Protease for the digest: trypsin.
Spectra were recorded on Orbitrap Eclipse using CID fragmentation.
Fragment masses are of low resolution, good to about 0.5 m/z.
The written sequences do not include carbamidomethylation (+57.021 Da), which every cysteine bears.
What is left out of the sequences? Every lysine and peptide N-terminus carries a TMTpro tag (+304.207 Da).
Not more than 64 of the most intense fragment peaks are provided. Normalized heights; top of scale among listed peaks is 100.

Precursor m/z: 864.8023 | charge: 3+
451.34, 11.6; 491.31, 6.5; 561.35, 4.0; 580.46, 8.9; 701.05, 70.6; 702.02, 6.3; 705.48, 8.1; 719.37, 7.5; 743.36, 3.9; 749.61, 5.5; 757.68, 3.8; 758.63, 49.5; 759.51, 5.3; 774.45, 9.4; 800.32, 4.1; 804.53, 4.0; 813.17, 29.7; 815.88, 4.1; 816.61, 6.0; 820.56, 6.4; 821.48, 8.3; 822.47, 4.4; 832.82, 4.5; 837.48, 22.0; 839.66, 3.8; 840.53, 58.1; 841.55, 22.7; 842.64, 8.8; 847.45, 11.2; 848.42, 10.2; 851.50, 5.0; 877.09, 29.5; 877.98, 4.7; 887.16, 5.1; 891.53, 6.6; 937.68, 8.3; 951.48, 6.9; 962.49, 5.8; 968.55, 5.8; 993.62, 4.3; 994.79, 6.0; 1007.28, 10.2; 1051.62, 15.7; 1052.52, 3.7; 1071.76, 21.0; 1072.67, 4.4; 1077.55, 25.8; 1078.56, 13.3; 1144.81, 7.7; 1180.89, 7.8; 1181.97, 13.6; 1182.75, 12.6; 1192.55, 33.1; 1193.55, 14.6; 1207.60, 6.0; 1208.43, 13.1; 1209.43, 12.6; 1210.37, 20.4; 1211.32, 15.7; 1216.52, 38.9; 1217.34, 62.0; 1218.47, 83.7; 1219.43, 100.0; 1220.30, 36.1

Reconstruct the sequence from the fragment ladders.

The neutral mass of the precursor (m/z 864.8023, 3+) is 2591.385 Da.

y-ion ladder, read starting at the C-terminus, from H2O plus a proton (19.018):
y1 451.34: +432.32 = K(+304.21)
y2 580.46: +129.12 = E
y3 743.36: +162.90 = Y
y4 840.53: +97.17 = P
y5 968.55: +128.02 = Q
MH+ - last y ion: 1623.84 = a gap, not read here

Series: b; read from: N-terminus; start: a proton (1.007):
b1 491.31: +490.30 = W with the terminal +304.21
b3 719.37: +228.06 = a gap that may be D + L/I, or E + V, or M + P, or N + N (this step gives no order)
b4 820.56: +101.19 = T
b5 891.53: +70.97 = A
b6 962.49: +70.96 = A
b7 1077.55: +115.06 = D
b8 1192.55: +115.00 = D

The complement of y 968.55 lies 432.30 from b 1192.55: K(+304.21)

Sequence with mass gaps: W(228.06 Da)TAADDKQPYEK.

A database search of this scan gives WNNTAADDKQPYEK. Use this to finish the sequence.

The gap of 228.06 is NN, calculated 228.086.
Calculated mass 2591.380 Da; observed 2591.385 Da.

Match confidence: 0.99
Peak identities: 451.34 y(1), 491.31 b(1), 580.46 y(2), 701.05 y(6)++, 719.37 b(3), 743.36 y(3), 758.63 y(7)++, 813.17 b(9)++, 815.88 y(8)++, 820.56 b(4), 840.53 y(4), 841.55 y(4) 13C, 851.50 y(9)++, 877.09 b(10)++, 887.16 y(10)++, 891.53 b(5), 937.68 y(11)++, 951.48 y(5)-NH3, 962.49 b(6), 968.55 y(5), 994.79 y(12)++, 1007.28 b(12)++, 1051.62 y(13)++, 1071.76 b(13)++, 1077.55 b(7), 1078.56 b(7) 13C, 1192.55 b(8), 1193.55 b(8) 13C